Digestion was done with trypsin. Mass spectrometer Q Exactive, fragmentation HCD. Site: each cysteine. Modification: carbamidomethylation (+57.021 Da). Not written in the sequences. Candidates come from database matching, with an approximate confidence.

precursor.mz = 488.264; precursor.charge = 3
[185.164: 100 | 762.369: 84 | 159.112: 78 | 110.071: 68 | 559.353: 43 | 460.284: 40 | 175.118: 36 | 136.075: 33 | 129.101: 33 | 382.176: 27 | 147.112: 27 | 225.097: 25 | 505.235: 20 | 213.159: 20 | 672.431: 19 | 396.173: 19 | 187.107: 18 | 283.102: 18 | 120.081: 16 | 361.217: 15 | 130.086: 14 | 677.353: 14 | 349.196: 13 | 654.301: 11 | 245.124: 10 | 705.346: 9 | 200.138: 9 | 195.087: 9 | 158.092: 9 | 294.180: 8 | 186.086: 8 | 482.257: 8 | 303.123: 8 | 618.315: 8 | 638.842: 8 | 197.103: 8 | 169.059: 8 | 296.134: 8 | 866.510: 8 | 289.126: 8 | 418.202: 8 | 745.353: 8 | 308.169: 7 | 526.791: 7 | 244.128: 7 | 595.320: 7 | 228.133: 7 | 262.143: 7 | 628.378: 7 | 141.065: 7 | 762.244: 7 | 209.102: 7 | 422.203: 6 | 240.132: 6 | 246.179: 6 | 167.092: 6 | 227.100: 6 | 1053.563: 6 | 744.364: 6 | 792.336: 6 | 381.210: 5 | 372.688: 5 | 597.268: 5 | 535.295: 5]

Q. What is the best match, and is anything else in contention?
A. SVSHADGHLVVVSR, near certain, 99%

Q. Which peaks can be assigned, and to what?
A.
mz,ion
159.112,a2
110.071,imm H
559.353,y5
460.284,y4
175.118,y1
672.431,y6
396.173,b8++
187.107,b2
361.217,y3
245.124,y2-NH3
158.092,y1-NH3
482.257,parent-H2O+++
638.842,y12++
296.134,internal SHA
866.510,y8
308.169,internal GHL
526.791,y10++
595.320,y11++
597.268,b6

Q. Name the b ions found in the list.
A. b2, b6 and b8.

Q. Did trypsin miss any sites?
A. None.

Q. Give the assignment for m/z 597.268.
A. The peak at m/z 597.268 belongs to b6, i.e. the first 6 residues (SVSHAD), charge 1+.